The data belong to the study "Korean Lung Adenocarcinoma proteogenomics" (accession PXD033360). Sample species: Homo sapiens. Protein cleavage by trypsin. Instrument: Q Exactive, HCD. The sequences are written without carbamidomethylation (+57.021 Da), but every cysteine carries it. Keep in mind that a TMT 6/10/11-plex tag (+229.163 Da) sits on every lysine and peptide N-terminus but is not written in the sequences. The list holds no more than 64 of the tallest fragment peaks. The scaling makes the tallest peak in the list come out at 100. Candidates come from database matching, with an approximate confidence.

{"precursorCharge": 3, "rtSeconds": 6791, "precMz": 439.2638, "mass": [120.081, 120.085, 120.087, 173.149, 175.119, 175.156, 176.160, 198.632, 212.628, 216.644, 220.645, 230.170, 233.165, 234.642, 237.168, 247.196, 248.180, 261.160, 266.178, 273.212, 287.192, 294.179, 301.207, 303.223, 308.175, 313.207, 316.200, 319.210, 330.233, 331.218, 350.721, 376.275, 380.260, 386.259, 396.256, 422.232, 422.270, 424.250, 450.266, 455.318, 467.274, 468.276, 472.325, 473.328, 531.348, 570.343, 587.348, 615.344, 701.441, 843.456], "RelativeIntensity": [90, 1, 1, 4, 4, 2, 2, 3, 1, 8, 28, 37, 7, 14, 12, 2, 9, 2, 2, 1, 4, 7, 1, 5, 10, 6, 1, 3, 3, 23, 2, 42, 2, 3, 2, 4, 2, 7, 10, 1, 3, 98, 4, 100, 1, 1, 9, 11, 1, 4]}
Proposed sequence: THFLDPK
Confidence: 0.95
Other contenders: n/a
Monoisotopic mass: 1314.7702 Da | Precursor error: -0.5 ppm | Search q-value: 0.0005
Fragment ions: 120.081: imm. F, 230.170: whole tag, 233.165: FL-CO internal, 234.642: b2 2+, 237.168: y2 2+, 261.160: FL internal, 303.223: a1, 308.175: b3 2+, 331.218: b1, 376.275: y1, 422.232: b5 2+, 450.266: b2-H2O, 455.318: y2-H2O, 468.276: b2, 473.328: y2, 570.343: y3-H2O, 587.348: a3, 615.344: b3, 701.441: y4, 843.456: b5